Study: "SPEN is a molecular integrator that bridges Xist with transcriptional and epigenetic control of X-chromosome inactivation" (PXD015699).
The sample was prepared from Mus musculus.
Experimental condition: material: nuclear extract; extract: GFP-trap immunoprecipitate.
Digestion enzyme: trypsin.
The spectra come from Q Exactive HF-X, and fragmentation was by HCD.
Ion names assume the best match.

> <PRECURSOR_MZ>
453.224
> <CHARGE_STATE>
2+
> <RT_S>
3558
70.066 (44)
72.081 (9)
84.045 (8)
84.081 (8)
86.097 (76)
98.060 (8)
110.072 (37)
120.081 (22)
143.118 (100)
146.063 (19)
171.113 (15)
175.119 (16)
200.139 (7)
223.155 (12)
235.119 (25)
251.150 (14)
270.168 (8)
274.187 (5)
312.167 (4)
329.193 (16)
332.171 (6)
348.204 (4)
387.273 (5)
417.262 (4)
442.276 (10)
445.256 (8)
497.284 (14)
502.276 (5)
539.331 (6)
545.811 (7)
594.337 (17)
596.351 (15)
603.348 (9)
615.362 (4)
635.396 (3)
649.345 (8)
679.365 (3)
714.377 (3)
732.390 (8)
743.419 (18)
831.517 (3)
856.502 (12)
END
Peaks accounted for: 175.119 -> y1 +R; 274.187 -> y2 +V; 387.273 -> y3 +L; 603.348 -> y5 +SE; 732.390 -> y6 +E; 714.377 -> y6-H2O; 146.063 -> a1; 72.081 -> immonium V; 84.045 -> immonium E-H2O; 86.097 -> immonium L/I
Interpretation: [Acetyl]-MESELVR, near certain
Modified residues: acetylation on the N-terminus; Calculated monoisotopic mass: 904.4324 Da; Matched intensity: 25%; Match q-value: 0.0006; Residues the ladder does not order: S3-E4
Looks chimeric with: GLPPHLFGPLGPR [z=3] - 171.113 -> b2; 329.193 -> y3; 442.276 -> y4; 502.276 -> b5; 539.331 -> y5; 596.351 -> y6; 615.362 -> b6; 743.419 -> y7; 856.502 -> y8